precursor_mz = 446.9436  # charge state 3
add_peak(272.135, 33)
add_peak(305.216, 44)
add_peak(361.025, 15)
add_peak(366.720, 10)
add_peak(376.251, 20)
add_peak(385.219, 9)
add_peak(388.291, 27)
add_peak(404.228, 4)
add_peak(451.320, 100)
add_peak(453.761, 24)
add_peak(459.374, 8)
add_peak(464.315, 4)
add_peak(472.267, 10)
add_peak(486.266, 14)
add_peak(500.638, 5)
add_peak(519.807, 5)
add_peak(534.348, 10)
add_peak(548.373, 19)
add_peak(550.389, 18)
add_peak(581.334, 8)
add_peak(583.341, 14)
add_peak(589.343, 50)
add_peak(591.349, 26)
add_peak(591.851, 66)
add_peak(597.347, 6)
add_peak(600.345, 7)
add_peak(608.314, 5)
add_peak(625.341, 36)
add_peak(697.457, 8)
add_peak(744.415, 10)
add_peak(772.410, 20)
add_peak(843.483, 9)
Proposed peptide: RDLTRFVK[+304.2071]
Confidence: confident, 99%
Mods: a TMTpro tag on K8
Elemental formula: C54[13C]7H104N16[15N]2O15
Share of listed intensity explained: 45%
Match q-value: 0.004
Protein match: Large ribosomal subunit protein eL8 (RPL7A, P62424)
Taxon: Homo sapiens
Observed mass: 1337.809 Da
Peaks accounted for:
m/z 272.135: b2
m/z 305.216: whole tag
m/z 385.219: b3
m/z 451.320: y1
m/z 486.266: b4
m/z 534.348: y6++
m/z 550.389: y2
m/z 625.341: b5-NH3
m/z 697.457: y3
m/z 772.410: b6-NH3

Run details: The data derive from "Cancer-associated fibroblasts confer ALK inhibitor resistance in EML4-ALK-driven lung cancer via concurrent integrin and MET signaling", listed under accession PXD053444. The sample material stems from Homo sapiens. Enzymatic digestion was performed using trypsin. Mass spectrometer used: Q Exactive.